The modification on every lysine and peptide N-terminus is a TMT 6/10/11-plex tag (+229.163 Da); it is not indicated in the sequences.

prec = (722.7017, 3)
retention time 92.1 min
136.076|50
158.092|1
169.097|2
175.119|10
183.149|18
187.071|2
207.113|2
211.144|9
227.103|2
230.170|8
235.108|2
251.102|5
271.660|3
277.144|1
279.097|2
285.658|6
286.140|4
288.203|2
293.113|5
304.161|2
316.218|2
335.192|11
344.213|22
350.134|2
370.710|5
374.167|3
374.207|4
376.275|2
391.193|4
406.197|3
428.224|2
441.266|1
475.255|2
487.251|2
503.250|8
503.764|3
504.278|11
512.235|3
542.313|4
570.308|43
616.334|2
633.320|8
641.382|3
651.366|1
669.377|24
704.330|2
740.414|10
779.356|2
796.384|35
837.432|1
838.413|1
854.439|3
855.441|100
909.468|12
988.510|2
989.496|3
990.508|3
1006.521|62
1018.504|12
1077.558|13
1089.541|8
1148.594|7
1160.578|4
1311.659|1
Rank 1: NPEVADYAAPIYELSER
Assignment confidence: 99%
Modified residues: only the fixed ones
Theoretical neutral mass: 2165.0844 Da
Precursor error: -0.5 ppm
Explained intensity: 94%
Cleavages seen: 16 of 16
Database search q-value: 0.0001
Protein's organism: Drosophila melanogaster
Precursor neutral mass: 2165.083 Da
Residues the ladder does not order: none
Ions assigned: [(175.119, "y1"), (304.161, "y2"), (391.193, "y3"), (504.278, "y4"), (633.320, "y5"), (796.384, "y6"), (909.468, "y7"), (1006.521, "y8"), (503.764, "y8^2+"), (1077.558, "y9"), (1148.594, "y10"), (1311.659, "y11"), (344.213, "b1"), (441.266, "b2"), (570.308, "b3"), (669.377, "b4"), (740.414, "b5"), (855.441, "b6"), (1018.504, "b7"), (1089.541, "b8"), (1160.578, "b9"), (158.092, "y1-17"), (374.167, "y3-17"), (487.251, "y4-17"), (779.356, "y6-17"), (988.510, "y8-18"), (989.496, "y8-17"), (651.366, "b4-18"), (837.432, "b6-18"), (838.413, "b6-17"), (316.218, "a1"), (542.313, "a3"), (641.382, "a4"), (990.508, "a7"), (169.097, "int AP"), (183.149, "int PI-28"), (187.071, "int AD"), (207.113, "int YA-28"), (211.144, "int PI"), (227.103, "int PE"), (235.108, "int YA"), (251.102, "int DY-28"), (279.097, "int DY"), (286.140, "int VAD"), (293.113, "int YE"), (350.134, "int ADY"), (374.207, "int PIY"), (406.197, "int IYE"), (503.250, "int PIYE"), (512.235, "int PEVAD"), (616.334, "int PIYEL"), (136.076, "immonium Y"), (230.170, "tag ion")]

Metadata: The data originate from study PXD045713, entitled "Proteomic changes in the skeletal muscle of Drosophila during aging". Sample organism: Drosophila melanogaster. The sample: run type: fraction series; strain: w1118; material: thorax (skeletal muscle), male; mixed conditions: age 1 week and 8 weeks; fraction: 6. The enzyme used for digestion was trypsin. For these measurements the instrument was Orbitrap Fusion and fragmentation was done by HCD.